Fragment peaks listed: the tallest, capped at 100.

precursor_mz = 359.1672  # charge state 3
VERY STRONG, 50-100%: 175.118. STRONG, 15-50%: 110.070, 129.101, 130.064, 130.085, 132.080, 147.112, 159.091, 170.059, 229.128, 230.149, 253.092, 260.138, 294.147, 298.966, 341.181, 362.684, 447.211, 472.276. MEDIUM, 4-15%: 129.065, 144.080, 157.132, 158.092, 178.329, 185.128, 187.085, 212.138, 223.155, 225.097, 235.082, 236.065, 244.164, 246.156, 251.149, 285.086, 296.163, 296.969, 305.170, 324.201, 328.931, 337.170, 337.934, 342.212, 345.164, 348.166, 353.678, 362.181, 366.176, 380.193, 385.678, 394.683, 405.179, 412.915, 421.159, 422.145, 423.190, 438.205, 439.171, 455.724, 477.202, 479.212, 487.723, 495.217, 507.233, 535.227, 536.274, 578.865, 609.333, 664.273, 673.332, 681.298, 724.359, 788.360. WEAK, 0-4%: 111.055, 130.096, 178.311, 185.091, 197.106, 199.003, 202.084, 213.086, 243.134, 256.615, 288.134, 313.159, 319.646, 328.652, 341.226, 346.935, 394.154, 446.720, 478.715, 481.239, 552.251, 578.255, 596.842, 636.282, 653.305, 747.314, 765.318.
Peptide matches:
* TWDHLEM[+15.9949]K (99%)
Monoisotopic mass: 1074.4804 Da
Precursor mass error: -0.6 ppm
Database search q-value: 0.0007
Species: Rhodotorula toruloides
Measured neutral mass: 1074.480 Da
Stretches of unproven order: none
Annotated peaks:
159.091: immonium W
129.101: y1-H2O+
230.149: y2-CH4SO+
110.070: immonium H
472.276: y4-CH4SO+
294.147: y2+
362.684: y6-CH4SO++
260.138: a2+
147.112: y1+
130.085: y1-NH3+
394.683: y6++
724.359: y6-CH4SO+
305.170: y5-CH4SO++
337.170: y5++
536.274: y4+
366.176: internal DHL
439.171: internal WDH
495.217: internal DHLE
405.179: y3-H2O+
423.190: y3+
455.724: y7-CH4SO++
609.333: y5-CH4SO+
487.723: y7++
788.360: y6+
673.332: y5+
479.212: y7-NH3++
362.181: internal HLE-H2O
385.678: y6-H2O++
380.193: internal HLE
478.715: y7-H2O++
288.134: b2+
653.305: b5+
552.251: internal WDHL

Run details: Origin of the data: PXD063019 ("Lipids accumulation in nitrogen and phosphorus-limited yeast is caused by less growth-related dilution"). Species listed for the study: Yarrowia lipolytica and Rhodotorula toruloides. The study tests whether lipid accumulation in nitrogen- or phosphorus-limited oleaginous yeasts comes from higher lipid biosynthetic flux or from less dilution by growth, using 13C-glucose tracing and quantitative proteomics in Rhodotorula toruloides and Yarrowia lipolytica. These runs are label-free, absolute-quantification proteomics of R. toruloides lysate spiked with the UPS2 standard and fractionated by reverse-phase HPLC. Conditions of this sample: strain: IFO0880; material: cells; method: label-free data-dependent acquisition, Orbitrap Fusion Lumos. Proteolysis: trypsin. Fragmentation = HCD.